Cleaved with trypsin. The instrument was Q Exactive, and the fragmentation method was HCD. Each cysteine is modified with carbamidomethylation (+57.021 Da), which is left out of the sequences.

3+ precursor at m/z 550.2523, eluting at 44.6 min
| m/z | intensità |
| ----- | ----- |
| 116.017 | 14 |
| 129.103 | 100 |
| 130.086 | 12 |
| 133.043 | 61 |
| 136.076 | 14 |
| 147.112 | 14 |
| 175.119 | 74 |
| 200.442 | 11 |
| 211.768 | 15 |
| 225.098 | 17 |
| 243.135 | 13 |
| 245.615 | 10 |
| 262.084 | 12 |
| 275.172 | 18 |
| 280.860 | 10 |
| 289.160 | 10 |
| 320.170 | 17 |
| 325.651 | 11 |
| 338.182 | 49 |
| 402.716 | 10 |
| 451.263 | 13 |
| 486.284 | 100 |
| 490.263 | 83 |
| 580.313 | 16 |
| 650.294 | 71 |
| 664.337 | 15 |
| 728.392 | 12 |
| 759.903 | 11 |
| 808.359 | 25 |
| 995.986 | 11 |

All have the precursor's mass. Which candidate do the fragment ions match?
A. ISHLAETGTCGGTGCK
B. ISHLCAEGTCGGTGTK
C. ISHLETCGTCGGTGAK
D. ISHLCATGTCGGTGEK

C (ISHLETCGTCGGTGAK).

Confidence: 0.99
Annotated peaks:
- y1-H2O, 129.103
- y1-NH3, 130.086
- imm. C(cam), 133.043
- y1, 147.112
- y3, 275.172
- b3-H2O, 320.170
- y7^2+, 325.651
- b3, 338.182
- b4, 451.263
- y6, 490.263
- b5, 580.313
- y7, 650.294
- y9, 808.359